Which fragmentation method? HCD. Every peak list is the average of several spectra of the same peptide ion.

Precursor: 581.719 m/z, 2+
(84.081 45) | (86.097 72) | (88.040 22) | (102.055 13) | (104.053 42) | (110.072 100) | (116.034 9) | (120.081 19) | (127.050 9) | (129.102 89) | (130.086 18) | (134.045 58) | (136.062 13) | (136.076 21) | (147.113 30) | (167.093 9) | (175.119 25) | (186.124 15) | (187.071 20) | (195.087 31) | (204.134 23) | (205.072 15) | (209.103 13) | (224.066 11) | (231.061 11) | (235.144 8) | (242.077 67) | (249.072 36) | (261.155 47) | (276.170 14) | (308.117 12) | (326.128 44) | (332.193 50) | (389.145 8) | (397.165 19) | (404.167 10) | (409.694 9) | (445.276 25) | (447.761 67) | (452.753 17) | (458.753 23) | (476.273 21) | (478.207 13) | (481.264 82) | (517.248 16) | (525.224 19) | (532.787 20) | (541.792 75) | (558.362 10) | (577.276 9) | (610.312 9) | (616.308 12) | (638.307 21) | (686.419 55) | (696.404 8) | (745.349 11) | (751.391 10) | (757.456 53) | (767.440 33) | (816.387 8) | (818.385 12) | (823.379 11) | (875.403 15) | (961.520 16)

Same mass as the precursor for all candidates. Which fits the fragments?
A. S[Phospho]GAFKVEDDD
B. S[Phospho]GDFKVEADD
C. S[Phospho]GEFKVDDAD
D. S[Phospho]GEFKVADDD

Answer: B
b and y ions matched to peaks: 2 for A, 4 for B, 1 for C and 2 for D.

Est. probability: 99%
Peak labels:
  242.08 b(3)-H3PO4
  134.05 y(1)
  84.08 K-NH3 immonium
  249.07 y(2)
  88.04 D immonium
  120.08 F immonium
  517.25 b(5)-H3PO4
  102.06 E immonium
  616.31 b(6)-H3PO4
  308.12 b(5)++
  231.06 y(2)-H2O
  823.38 y(7)
  745.35 b(7)-H3PO4
  127.05 b(2)-H3PO4
  116.03 y(1)-H2O
  816.39 b(8)-H3PO4
  389.15 b(4)-H3PO4